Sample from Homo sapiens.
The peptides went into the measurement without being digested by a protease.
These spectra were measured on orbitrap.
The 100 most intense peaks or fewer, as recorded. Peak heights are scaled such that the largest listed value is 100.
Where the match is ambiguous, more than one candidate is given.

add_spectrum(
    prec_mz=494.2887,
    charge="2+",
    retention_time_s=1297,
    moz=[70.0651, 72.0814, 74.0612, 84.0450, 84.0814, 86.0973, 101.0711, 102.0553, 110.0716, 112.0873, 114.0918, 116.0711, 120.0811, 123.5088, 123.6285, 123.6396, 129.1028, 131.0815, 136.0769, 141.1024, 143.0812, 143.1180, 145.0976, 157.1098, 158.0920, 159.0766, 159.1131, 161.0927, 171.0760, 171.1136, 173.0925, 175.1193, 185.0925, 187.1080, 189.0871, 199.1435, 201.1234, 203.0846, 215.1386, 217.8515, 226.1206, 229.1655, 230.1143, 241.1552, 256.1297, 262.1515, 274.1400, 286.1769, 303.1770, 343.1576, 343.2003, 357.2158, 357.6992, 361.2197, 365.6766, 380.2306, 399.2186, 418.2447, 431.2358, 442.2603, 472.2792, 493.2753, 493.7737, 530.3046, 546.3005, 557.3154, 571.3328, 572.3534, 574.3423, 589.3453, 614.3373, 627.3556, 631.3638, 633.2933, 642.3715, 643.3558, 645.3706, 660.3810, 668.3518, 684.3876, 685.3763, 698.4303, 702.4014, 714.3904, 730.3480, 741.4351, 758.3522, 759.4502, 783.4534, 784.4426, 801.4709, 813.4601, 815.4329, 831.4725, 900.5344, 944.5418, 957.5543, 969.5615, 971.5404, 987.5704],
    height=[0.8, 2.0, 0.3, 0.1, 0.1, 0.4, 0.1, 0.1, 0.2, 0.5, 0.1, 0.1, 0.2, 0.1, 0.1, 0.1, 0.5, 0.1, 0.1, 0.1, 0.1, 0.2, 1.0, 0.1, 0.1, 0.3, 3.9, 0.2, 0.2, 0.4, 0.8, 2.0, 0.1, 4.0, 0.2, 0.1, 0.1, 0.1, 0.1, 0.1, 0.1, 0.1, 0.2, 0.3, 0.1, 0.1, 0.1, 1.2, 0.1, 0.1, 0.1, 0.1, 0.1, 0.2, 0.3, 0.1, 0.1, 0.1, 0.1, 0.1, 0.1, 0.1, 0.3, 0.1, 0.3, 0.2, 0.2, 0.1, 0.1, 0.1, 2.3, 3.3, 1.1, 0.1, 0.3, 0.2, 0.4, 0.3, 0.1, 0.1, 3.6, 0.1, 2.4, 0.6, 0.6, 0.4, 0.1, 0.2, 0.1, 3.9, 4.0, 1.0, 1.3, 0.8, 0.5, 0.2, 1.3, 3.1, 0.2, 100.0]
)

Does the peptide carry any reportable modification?
The answer is no.

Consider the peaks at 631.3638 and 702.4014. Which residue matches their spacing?
Observed difference: 71.0376. Matching residue: alanine (A). Residue mass: 71.0371.

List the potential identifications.
SVVAGGRVSR 0.99

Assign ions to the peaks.
y(1) = 175.1193; y(2) = 262.1515; y(3) = 361.2197; y(5) = 574.3423; y(6) = 631.3638; y(7) = 702.4014; y(8) = 801.4709; y(9) = 900.5344; b(2) = 187.1080; b(3) = 286.1769; b(4) = 357.2158; b(7) = 627.3556; b(9) = 813.4601; y(1)-H2O = 157.1098; y(1)-NH3 = 158.0920; y(5)-NH3 = 557.3154; y(6)-NH3 = 614.3373; y(7)-H2O = 684.3876; y(7)-NH3 = 685.3763; y(8)-H2O = 783.4534; y(8)-NH3 = 784.4426; y(9)-NH3 2+ = 442.2603; a(2) = 159.1131; prec = 987.5704; immonium V = 72.0814; immonium R-NH3 = 112.0873